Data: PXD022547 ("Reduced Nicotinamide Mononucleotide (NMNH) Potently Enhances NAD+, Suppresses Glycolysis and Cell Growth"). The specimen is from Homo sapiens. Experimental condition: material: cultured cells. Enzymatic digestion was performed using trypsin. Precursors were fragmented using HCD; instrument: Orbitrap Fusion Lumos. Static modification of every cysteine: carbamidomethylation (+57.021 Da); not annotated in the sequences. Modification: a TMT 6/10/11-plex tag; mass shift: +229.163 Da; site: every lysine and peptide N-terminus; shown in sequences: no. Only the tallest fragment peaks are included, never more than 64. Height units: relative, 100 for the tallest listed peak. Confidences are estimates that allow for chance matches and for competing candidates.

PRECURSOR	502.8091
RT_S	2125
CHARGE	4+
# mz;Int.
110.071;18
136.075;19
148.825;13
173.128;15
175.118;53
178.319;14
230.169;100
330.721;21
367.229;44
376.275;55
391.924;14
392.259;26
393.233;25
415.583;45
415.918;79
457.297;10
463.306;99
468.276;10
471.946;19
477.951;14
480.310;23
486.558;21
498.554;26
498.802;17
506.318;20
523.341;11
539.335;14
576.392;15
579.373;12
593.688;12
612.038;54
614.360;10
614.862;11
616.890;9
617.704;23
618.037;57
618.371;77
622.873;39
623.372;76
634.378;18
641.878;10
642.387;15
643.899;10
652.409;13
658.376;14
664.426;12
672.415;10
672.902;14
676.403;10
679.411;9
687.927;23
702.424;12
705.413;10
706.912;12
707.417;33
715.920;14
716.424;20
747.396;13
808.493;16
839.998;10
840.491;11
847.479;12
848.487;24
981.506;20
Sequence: YLQAEAVKKDR
Conf.: confident, 99%
Also possible: none
Modifications: only the fixed ones
Molecular formula: C82[13C]12H157N20[15N]3O24
Monoisotopic mass: 2007.2085 Da
Error: -0.6 ppm
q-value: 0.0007
Protein match: Sentrin-specific protease 3 (SENP3, Q9H4L4)
Residues: 498-508
Species: Homo sapiens
Residues whose order the peaks leave open: A6-D10
Ion assignments: whole tag = 230.169, b10 3+ = 612.038, y1 = 175.118, prec-NH3 4+ = 498.554, y6 3+ = 392.259, b1 = 393.233, y8 2+ = 687.927, b2 = 506.318, imm(Y) = 136.075, b3 = 634.378, prec-NH3 4+ isotope = 498.802, y10 2+ = 808.493, y10 3+ = 539.335, b8-NH3 2+ = 672.902, y7 2+ = 652.409, y6-NH3 2+ = 579.373, y7-NH3 2+ = 643.899, b4 = 705.413, y8-NH3 2+ = 679.411